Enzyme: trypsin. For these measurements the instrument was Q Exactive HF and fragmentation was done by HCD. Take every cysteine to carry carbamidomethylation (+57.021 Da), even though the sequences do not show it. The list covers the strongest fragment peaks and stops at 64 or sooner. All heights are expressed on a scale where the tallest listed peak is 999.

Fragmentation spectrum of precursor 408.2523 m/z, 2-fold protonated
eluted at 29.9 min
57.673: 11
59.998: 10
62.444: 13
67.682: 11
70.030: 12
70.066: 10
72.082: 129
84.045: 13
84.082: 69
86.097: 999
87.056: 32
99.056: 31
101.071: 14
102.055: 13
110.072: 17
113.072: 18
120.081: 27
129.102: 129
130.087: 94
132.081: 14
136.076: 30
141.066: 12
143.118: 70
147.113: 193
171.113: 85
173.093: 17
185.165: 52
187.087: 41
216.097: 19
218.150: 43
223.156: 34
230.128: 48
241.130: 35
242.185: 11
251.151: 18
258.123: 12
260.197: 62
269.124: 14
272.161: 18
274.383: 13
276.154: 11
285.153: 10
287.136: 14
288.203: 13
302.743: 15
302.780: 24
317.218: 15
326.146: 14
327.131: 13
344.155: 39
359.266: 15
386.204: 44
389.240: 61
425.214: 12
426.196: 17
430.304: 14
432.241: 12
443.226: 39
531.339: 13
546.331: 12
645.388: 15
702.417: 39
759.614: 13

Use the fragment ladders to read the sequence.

With a charge of 2+, the precursor at m/z 408.2523 amounts to 814.490 Da as a neutral molecule.

Start at 19.018 (water plus a proton) and follow the y series from the C-terminus:
y1 147.113: +128.095 = K
y2 260.197: +113.084 = L/I
y3 359.266: +99.069 = V
y4 430.304: +71.038 = A
y6 645.388: +215.084 = a mass that would fit N + T, or Q + S
y7 702.417: +57.029 = G
Between the last y ion and the whole peptide (MH+): 113.08 = L/I

b series | from N-terminus | start H+ (1.007):
b2 171.113: +170.106 = a mass that would fit A + V, or G + L/I
b3 285.153: +114.040 = N
b4 386.204: +101.051 = T

The matching sequence is LGNTAVIK, which has a calculated mass of 814.491 Da. Telling L from I takes more than these masses.

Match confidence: 0.99
Fragment matches:
ion	m/z
y1 +K	147.113
y2 +I	260.197
y3 +V	359.266
y4 +A	430.304
y6 +NT	645.388
y7 +G	702.417
b2 +LG	171.113
b3 +N	285.153
b4 +T	386.204
y1-H2O	129.102
y1-NH3	130.087
y2-H2O	242.185
a2	143.118
int. TA	173.093
int. NT	216.097
int. NTA-H2O	269.124
int. TAV	272.161
int. NTA	287.136
int. GNTA	344.155
imm. V	72.082
imm. K-NH3	84.082
imm. L/I	86.097
imm. N	87.056